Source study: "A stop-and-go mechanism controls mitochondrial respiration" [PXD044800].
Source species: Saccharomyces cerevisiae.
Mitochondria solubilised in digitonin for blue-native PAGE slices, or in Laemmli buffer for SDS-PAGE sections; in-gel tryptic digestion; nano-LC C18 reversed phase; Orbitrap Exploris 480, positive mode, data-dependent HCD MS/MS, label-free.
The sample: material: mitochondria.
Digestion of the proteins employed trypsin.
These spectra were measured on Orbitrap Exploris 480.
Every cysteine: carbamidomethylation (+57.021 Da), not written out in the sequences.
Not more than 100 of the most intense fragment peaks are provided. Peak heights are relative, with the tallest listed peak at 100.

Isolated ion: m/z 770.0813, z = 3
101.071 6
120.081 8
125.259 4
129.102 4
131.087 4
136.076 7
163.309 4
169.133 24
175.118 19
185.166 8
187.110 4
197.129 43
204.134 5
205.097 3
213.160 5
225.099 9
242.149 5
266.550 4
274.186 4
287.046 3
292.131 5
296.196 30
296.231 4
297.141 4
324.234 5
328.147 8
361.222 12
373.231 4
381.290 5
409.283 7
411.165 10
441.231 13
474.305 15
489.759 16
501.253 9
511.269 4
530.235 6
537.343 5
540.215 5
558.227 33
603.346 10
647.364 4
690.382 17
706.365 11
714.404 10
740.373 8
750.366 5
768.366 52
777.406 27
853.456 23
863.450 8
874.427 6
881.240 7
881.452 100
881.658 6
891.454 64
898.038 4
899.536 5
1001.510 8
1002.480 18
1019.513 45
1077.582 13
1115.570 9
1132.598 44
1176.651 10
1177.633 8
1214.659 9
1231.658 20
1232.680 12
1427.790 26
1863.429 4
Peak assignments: b8 (881.452) | y8 (891.454) | b7 (768.366) | y9 (1019.513) | y10 (1132.598) | internal PV (197.129) | b5 (558.227) | internal PVV (296.196) | y7 (777.406) | y13 (1427.790) | internal PV-CO (169.133) | b16++ (853.456) | y11 (1231.658) | y1 (175.118) | y9-NH3 (1002.480) | y6 (690.382) | b9++ (489.759) | y4 (474.305) | b10 (1077.582) | b8++ (441.231) | y3 (361.222) | b11 (1176.651) | b4 (411.165) | y13++ (714.404) | y5 (603.346) | y11-NH3 (1214.659) | y9-H2O++ (501.253) | y10-NH3 (1115.570) | b2 (225.099) | y9-H2O (1001.510) | internal VL-CO (185.166) | a7 (740.373) | b8-H2O (863.450) | F immonium (120.081) | b6++ (328.147) | internal IPVV (409.283) | a5 (530.235) | Q immonium (101.071) | y8-NH3 (874.427) | internal LQ (242.149) | internal VL (213.160) | internal PVVLQ (537.343) | b5-H2O (540.215) | b7-H2O (750.366) | y2 (274.186) | internal SV (187.110)
Candidate sequences:
1) SHGEFPLIPVVLQNSSELSVR, 0.99
PTMs: none; Theoretical neutral mass: 2307.2223 Da; Matched intensity: 87%; Species: Saccharomyces cerevisiae; Order not shown by the fragments: S1-H2, G3-E4